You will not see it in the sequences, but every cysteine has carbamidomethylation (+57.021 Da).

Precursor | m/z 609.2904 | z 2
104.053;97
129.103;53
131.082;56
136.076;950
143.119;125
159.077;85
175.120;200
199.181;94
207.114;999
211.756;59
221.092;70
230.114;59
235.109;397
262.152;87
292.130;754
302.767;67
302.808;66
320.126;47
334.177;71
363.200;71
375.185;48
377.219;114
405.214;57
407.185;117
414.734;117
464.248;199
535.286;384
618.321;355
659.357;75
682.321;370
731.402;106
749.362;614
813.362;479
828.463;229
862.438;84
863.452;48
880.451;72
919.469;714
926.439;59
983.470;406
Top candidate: AYGLMM(+15.99)ATTSR (99%)
Mods: oxidation on M6; Formula: C50H84N14O17S2; Cleavages seen: 9 of 10; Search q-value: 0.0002; Stretches of unproven order: A1-Y2
Assignments: [(175.120, "y1"), (262.152, "y2"), (363.200, "y3"), (464.248, "y4"), (535.286, "y5"), (682.321, "y6"), (813.362, "y7"), (407.185, "y7^2"), (926.439, "y8"), (983.470, "y9"), (235.109, "b2"), (292.130, "b3"), (405.214, "b4"), (618.321, "y6-CH4SO"), (749.362, "y7-CH4SO"), (375.185, "y7-CH4SO^2"), (919.469, "y9-CH4SO"), (207.114, "a2"), (377.219, "a4"), (221.092, "int YG"), (320.126, "int M(+15.99)AT"), (334.177, "int YGL"), (104.053, "immonium M"), (136.076, "immonium Y")]

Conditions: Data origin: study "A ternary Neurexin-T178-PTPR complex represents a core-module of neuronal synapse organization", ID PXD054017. Organisms in this study: Mus musculus and Rattus norvegicus. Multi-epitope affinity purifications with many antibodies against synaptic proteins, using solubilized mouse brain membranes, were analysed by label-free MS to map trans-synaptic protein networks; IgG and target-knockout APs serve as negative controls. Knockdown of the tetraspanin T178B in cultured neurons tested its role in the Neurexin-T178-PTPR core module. Cleavage enzyme: trypsin. The experiment used HCD for fragmentation.